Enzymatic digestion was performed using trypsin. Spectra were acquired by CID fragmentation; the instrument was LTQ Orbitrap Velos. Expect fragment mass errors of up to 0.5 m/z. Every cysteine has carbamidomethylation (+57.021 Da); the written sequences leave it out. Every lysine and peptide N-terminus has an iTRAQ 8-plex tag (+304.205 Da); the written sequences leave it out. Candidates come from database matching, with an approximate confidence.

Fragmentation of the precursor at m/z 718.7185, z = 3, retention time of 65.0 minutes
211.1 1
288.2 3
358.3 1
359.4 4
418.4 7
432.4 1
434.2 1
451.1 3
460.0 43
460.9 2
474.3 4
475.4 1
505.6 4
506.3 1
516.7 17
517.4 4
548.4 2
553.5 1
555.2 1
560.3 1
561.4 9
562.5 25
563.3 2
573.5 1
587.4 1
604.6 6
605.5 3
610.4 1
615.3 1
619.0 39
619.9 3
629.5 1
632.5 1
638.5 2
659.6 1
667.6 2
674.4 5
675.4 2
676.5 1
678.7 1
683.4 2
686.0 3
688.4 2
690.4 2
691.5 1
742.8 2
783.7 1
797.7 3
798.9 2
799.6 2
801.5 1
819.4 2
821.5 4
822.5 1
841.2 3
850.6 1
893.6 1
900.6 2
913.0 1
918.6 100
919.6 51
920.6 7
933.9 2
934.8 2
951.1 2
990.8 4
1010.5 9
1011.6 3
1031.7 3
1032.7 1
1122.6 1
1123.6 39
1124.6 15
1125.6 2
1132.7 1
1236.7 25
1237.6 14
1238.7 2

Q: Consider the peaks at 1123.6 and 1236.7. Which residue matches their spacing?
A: The step is 113.1; leucine or isoleucine (L/I) has residue mass 113.1 and matches it.

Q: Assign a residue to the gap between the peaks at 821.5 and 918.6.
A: The separation is 97.1, consistent with proline (P) at residue mass 97.1.

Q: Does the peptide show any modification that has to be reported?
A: No.

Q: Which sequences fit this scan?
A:
1. LSTEDCLIPLFSDALR, very strong

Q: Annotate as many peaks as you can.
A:
ion	m/z
y2	288.2
y3	359.4
b1	418.4
y8^2	460.0
y4	474.3
y4+i	475.4
y9^2	516.7
y5	561.4
b7^2	562.5
b8^2	619.0
b9^2	667.6
y6-18	690.4
b11^2	797.7
y7	821.5
y7+i	822.5
b12^2	841.2
y8	918.6
y8+i	919.6
b15^2	990.8
b6	1010.5
b6+i	1011.6
y9	1031.7
y9+i	1032.7
b7	1123.6
b7+i	1124.6
b8	1236.7
b8+i	1237.6

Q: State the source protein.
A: Serine/threonine-protein kinase SMG1 (Smg1, A0A8I6GK52, Rattus norvegicus), residues 1366 to 1381.

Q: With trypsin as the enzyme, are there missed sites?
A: Count: 0.